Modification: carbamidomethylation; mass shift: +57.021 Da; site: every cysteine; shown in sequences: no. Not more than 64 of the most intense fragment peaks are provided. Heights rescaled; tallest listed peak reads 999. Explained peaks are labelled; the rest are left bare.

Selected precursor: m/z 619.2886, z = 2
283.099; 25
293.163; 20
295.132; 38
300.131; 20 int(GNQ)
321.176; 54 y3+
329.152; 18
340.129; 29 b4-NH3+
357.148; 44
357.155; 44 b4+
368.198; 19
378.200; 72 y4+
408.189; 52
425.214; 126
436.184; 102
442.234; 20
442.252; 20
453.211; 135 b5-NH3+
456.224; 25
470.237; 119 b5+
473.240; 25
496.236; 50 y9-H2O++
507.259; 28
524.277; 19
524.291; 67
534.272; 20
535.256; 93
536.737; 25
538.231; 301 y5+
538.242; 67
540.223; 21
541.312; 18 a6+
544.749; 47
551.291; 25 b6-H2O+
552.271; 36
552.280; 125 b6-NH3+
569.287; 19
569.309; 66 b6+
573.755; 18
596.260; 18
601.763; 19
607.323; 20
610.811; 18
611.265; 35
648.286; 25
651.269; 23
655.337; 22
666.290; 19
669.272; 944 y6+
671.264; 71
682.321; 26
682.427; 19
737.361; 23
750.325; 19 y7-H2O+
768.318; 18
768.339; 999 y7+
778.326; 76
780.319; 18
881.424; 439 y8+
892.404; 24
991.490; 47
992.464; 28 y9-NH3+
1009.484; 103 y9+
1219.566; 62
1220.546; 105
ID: GGNQLVMCGSSK
Estimated probability: 99%
Modifications: only the fixed ones
Formula: C48H84N16O18S2
Precursor error: +2.9 ppm
Bonds covered: 7 of 11
Protein: Fibrobacter succinogenes major paralogous domain-containing protein (D1632_03365, A0A3M7LE72)
Species: Chryseobacterium nematophagum
Stretches of unproven order: G1-N3, S10-K12

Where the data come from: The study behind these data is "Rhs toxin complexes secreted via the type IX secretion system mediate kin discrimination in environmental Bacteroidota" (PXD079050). Sample from Chryseobacterium nematophagum. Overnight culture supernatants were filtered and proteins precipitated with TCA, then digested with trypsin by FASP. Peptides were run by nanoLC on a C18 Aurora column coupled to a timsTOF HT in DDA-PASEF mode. Sample conditions: material: culture supernatant (secreted proteins); genotype: wild type; time: overnight culture; extract: TCA precipitation. Peptides were generated by digestion with trypsin. Spectra were acquired on timsTOF HT.